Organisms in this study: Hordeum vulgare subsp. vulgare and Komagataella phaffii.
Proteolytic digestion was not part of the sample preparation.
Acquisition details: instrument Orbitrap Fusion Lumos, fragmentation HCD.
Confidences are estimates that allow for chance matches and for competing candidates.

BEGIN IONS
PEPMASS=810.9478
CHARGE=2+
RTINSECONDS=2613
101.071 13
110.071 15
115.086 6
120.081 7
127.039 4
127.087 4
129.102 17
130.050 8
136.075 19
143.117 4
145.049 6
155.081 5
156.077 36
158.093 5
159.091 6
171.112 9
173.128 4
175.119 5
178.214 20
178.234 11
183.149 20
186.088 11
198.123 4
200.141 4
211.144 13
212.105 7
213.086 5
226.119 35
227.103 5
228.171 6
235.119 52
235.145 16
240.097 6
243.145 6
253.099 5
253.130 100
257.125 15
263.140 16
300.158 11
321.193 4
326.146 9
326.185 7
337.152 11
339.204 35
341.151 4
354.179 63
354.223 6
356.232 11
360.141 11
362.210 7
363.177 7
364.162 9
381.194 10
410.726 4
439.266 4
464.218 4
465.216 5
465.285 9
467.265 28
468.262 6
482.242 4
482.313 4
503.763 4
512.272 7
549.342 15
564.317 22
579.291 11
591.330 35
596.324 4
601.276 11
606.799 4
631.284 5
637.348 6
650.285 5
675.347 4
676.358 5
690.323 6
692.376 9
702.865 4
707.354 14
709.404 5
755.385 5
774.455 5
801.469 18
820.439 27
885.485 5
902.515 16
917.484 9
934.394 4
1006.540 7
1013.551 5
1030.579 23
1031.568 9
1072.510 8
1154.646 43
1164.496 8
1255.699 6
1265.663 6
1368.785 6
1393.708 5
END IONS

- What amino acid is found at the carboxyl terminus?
  H, histidine.

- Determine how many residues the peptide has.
  14 residues in total.

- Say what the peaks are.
  156.077 [y1], 253.130 [y2], 381.194 [y3], 591.330 [y5], 801.469 [y7], 1154.646 [y10], 211.144 [b2], 339.204 [b3], 467.265 [b4], 564.317 [b5], 692.376 [b6], 820.439 [b7], 917.484 [b8], 1030.579 [b9], 1368.785 [b12], 235.119 [y2-H2O], 363.177 [y3-H2O], 364.162 [y3-NH3], 1265.663 [y11-NH3], 1393.708 [y12-NH3], 321.193 [b3-H2O], 675.347 [b6-NH3], 1013.551 [b9-NH3], 183.149 [a2], 198.123 [int. PQ-CO], 226.119 [int. PQ], 257.125 [int. QQ], 354.179 [int. PQQ], 482.242 [int. QQPQ], 549.342 [int. PLPLQ], 579.291 [int. PQQPQ], 707.354 [int. PQQPQQ], 101.071 [imm(Q)], 110.071 [imm(H)]

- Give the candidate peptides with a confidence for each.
  IPQQPQQPLPLQPH
Conf.: firm, 98%
Also possible: nothing close